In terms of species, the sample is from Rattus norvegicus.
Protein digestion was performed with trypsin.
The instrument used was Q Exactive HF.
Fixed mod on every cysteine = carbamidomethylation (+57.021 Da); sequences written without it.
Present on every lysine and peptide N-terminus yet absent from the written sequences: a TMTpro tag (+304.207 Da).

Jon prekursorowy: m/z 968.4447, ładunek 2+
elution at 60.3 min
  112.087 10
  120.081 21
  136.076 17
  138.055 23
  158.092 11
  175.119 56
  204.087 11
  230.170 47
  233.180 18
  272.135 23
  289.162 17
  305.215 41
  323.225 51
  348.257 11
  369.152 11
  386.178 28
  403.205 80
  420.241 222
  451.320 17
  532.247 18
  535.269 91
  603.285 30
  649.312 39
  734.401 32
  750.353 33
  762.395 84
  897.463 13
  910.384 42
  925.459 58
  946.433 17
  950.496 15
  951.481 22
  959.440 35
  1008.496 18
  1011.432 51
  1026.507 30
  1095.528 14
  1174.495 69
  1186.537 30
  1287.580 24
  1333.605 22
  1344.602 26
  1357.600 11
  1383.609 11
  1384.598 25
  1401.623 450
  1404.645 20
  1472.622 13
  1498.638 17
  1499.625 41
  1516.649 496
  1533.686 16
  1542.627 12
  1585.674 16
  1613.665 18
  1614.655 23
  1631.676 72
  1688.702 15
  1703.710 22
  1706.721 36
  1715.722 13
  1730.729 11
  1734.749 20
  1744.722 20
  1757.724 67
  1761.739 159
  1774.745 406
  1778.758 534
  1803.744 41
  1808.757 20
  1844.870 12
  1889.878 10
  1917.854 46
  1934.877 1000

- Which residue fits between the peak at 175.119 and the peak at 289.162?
  The observed gap, 114.043, agrees with the residue mass of asparagine (N), 114.043.

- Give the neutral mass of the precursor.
  The value is 1934.875 Da, the product of (m/z − 1.00728) and 2.

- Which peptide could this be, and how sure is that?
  {"N(+0.98)DGGIYTCFAENNR": "99%"}

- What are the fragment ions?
  y13 1516.649
y12 1401.623
b1 420.241
b2 535.269
b5 762.395
y3 403.205
y9 1174.495
b6 925.459
y1 175.119
y8 1011.432
y7 910.384
y13-17 1499.625
whole tag 305.215
b4 649.312
precursor-18^2 959.440
y6 750.353
a5 734.401
b7 1026.507
y5 603.285
b8 1186.537
y3-17 386.178
y11 1344.602
y12-17 1384.598
y10 1287.580
y2-17 272.135
b9 1333.605
imm F 120.081
b10 1404.645
b7-18 1008.496
y4 532.247
y2 289.162
y13-18 1498.638
imm Y 136.076
b11 1533.686
a6 897.463
y1-17 158.092
y12-18 1383.609
imm R-17 112.087

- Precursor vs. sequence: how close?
  m/z calculated: 968.4449. Resulting error: -0.2 ppm.

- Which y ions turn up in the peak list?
  y1, y2, y3, y4, y5, y6, y7, y8, y9, y10, y11, y12 and y13.

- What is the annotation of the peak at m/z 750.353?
  m/z: 750.353 | Ion: y6 | Description: the last 6 residues (FAENNR), charge 1+